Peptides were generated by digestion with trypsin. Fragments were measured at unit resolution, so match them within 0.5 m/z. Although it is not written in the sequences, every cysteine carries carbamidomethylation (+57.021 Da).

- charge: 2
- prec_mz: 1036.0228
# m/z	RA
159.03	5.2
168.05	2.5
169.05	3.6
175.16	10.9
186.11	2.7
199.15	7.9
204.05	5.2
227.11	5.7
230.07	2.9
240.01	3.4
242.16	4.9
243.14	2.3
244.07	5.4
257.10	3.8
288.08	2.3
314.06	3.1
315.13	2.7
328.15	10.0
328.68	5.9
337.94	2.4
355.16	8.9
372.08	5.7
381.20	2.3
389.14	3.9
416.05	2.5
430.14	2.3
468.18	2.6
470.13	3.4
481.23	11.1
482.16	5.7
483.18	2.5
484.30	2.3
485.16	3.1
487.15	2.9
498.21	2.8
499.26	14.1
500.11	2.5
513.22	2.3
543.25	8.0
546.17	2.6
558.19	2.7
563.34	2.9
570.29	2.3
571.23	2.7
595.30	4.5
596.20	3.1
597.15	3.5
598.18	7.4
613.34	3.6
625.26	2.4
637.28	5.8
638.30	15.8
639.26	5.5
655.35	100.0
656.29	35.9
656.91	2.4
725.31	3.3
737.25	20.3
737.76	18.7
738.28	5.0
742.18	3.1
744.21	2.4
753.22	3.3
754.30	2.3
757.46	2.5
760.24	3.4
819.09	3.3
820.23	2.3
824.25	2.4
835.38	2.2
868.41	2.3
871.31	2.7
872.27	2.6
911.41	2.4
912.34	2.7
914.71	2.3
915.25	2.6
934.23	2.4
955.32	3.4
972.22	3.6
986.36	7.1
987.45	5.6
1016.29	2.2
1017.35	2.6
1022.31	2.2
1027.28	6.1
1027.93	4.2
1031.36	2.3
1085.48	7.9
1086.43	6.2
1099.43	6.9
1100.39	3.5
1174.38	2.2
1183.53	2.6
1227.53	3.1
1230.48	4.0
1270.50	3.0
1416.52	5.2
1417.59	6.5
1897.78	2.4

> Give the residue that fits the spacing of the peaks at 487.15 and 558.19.
Taking the difference yields 71.04, in agreement with alanine (A), residue mass 71.04.

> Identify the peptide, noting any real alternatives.
1. ILQQDWSDLMADPAGVRR - 0.99

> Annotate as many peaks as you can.
655.35: y6, 656.29: y6 iso1, 737.25: y13^2+, 638.30: y6-NH3, 175.16: y1, 355.16: b3, 543.25: y10^2+, 1085.48: y10, 199.15: a2, 598.18: b5, 986.36: b8, 1099.43: b9, 1086.43: y10 iso1, 637.28: y6-H2O, 227.11: b2, 987.45: b8 iso1, 639.26: y6-NH3 iso1, 159.03: imm W, 1416.52: b12, 1230.48: b10, 1100.39: b9 iso1, 470.13: y4-NH3, 955.32: y9-NH3, 753.22: y7-NH3, 314.06: y2-NH3, 1270.50: y12-NH3, 487.15: y4, 558.19: y5, 871.31: b7, 1183.53: y11-NH3, 483.18: b4, 430.14: y3, 570.29: a5

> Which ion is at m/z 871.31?
The peak at m/z 871.31 is assigned to b7, which represents the first 7 residues (ILQQDWS), charge 1+.

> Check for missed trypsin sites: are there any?
Cleavage was missed after R17, for a total of 1.

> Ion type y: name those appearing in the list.
y1, y3, y4, y5, y6, y10 and y13.